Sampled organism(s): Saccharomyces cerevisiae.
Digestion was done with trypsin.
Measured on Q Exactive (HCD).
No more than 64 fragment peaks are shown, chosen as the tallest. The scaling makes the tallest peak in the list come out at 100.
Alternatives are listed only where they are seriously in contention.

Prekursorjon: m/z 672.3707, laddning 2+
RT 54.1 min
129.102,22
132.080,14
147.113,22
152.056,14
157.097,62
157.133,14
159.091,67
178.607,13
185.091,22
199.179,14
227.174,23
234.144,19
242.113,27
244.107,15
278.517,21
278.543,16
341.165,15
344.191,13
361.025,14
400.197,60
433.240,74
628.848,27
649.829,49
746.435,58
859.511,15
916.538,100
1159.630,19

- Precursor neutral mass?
  That works out to 1342.727 Da: (m/z − 1.00728) × 2.

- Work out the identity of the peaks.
  129.102 is y1-H2O, 147.113 is y1, 157.097 is a2, 159.091 is immonium W, 185.091 is b2, 234.144 is y2, 242.113 is b3, 244.107 is internal GW, 344.191 is y3-H2O, 433.240 is y4, 628.848 is y12 2+, 746.435 is y7, 859.511 is y8, 916.538 is y9, 1159.630 is y11

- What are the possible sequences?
  SPGWGITLVAQSK (prob. 99%)

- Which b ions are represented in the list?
  b2 and b3.